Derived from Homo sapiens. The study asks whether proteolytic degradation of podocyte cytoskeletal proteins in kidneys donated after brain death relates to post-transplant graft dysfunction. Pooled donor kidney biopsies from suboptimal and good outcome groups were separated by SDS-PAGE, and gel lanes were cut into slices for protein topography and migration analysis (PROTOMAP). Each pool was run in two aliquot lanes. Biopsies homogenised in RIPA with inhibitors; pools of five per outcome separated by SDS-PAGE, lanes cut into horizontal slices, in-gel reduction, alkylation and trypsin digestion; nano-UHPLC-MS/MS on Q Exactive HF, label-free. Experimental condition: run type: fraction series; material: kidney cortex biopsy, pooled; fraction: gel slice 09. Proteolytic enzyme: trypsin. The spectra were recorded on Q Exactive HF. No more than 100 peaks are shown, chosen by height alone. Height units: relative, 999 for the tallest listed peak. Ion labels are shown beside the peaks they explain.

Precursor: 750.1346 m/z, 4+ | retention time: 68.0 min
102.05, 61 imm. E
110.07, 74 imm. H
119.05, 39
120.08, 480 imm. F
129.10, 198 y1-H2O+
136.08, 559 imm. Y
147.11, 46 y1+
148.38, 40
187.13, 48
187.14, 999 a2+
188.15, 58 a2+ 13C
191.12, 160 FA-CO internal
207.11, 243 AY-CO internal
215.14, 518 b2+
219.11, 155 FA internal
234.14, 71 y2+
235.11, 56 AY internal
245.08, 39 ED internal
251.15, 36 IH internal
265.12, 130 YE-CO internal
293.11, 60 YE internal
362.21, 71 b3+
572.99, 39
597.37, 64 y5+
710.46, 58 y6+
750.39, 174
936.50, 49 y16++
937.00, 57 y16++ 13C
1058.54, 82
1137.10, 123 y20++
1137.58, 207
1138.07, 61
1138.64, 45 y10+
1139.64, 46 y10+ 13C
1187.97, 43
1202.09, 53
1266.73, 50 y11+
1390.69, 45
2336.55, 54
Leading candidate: TLFAYEGTNEDELTFKEGEIIHLISK - fairly high, 90%
PTMs: none
Chemical formula: C136H209N31O45
Theoretical neutral mass: 2996.5019 Da
Mass error: +2.5 ppm
Backbone bonds with an ion: 10 of 25
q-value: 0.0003
From protein: CD2-associated protein (CD2AP, Q9Y5K6)
Position in protein: 276-301
Organism: Homo sapiens
Residues whose order the peaks leave open: T1-L2, A4-E6, G7-E10, D11-F15, E17-I20, H22-I24